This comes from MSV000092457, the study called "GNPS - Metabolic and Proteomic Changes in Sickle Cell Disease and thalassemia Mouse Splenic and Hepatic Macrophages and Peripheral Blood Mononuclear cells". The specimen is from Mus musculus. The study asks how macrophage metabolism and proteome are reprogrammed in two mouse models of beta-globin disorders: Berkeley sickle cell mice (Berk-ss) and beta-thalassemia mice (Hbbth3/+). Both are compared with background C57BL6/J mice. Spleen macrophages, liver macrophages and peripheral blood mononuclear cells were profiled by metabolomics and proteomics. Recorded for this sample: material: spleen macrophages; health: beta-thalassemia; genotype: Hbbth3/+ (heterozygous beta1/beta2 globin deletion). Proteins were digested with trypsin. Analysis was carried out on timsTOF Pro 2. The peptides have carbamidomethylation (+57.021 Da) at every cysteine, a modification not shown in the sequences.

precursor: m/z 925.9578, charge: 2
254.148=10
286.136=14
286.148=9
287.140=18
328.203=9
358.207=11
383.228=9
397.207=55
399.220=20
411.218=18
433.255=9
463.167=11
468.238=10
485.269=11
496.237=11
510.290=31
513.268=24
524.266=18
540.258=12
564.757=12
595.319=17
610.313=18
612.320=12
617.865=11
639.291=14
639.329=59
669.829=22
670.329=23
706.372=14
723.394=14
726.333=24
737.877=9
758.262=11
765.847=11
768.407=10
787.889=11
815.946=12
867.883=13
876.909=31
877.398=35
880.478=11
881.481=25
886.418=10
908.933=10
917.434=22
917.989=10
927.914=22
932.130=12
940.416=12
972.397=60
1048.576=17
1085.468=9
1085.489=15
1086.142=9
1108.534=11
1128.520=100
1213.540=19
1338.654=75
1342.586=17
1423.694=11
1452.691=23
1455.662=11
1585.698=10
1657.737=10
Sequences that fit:
#1 ADVLNPLPECFYAVSR	probable
Monoisotopic mass: 1849.9033 Da | Protein: Signal-transducing adaptor protein 1 (Stap1, Q9JM90) | Organism: Mus musculus | Order not fixed by the main ion series: A1-V3, P8-F11, Y12-R16
Ion assignments:
254.148=10 [unassigned]
286.136=14 [b3]
286.148=9 [unassigned]
287.140=18 [unassigned]
328.203=9 [unassigned]
358.207=11 [unassigned]
383.228=9 [unassigned]
397.207=55 [unassigned]
399.220=20 [b4]
411.218=18 [unassigned]
433.255=9 [unassigned]
463.167=11 [unassigned]
468.238=10 [unassigned]
485.269=11 [a5]
496.237=11 [b5-NH3]
510.290=31 [unassigned]
513.268=24 [b5]
524.266=18 [unassigned]
540.258=12 [unassigned]
564.757=12 [y9²⁺]
595.319=17 [y5]
610.313=18 [b6]
612.320=12 [unassigned]
617.865=11 [unassigned]
639.291=14 [unassigned]
639.329=59 [unassigned]
669.829=22 [y11²⁺]
670.329=23 [y11²⁺ isotope]
706.372=14 [b7-NH3]
723.394=14 [b7]
726.333=24 [unassigned]
737.877=9 [unassigned]
758.262=11 [unassigned]
765.847=11 [unassigned]
768.407=10 [unassigned]
787.889=11 [unassigned]
815.946=12 [unassigned]
867.883=13 [unassigned]
876.909=31 [unassigned]
877.398=35 [unassigned]
880.478=11 [unassigned]
881.481=25 [unassigned]
886.418=10 [unassigned]
908.933=10 [unassigned]
917.434=22 [p-NH3²⁺]
917.989=10 [unassigned]
927.914=22 [unassigned]
932.130=12 [unassigned]
940.416=12 [unassigned]
972.397=60 [unassigned]
1048.576=17 [unassigned]
1085.468=9 [unassigned]
1085.489=15 [unassigned]
1086.142=9 [unassigned]
1108.534=11 [unassigned]
1128.520=100 [y9]
1213.540=19 [unassigned]
1338.654=75 [y11]
1342.586=17 [unassigned]
1423.694=11 [unassigned]
1452.691=23 [y12]
1455.662=11 [unassigned]
1585.698=10 [unassigned]
1657.737=10 [unassigned]